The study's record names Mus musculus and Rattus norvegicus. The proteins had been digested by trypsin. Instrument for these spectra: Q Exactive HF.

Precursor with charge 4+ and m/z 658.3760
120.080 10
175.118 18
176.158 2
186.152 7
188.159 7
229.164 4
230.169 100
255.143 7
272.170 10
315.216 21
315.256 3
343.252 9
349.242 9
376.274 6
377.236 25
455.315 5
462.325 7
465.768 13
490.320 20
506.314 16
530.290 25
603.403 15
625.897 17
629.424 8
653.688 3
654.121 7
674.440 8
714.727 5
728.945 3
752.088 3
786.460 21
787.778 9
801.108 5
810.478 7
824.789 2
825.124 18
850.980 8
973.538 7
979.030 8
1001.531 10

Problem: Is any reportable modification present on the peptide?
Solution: Yes. Modification(s): a TMT 6/10/11-plex tag on the N-terminus, a TMT 6/10/11-plex tag on K7 and a TMT 6/10/11-plex tag on K14.

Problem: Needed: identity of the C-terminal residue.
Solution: Arginine, symbol R.

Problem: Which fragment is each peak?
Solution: imm F = 120.080, y1 = 175.118, whole tag = 230.169, y2-NH3 = 255.143, y2 = 272.170, y3++ = 315.216, a1 = 349.242, b1 = 377.236, int(K[TMT6plex]P) = 455.315, a2 = 462.325, y5++ = 465.768, b2 = 490.320, y6++ = 530.290, b3 = 603.403, y3 = 629.424, parent-NH3++++ = 654.121, b4 = 674.440, b9++ = 728.945, y15+++ = 752.088, b10++ = 786.460, b11++ = 850.980, y12++ = 979.030, b13++ = 1001.531

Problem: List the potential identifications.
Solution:
1) [TMT6plex]-FILAPAK[TMT6plex]QEDEWDK[TMT6plex]PR, confident

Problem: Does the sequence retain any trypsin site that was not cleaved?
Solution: 1, on the C-terminal side of K7.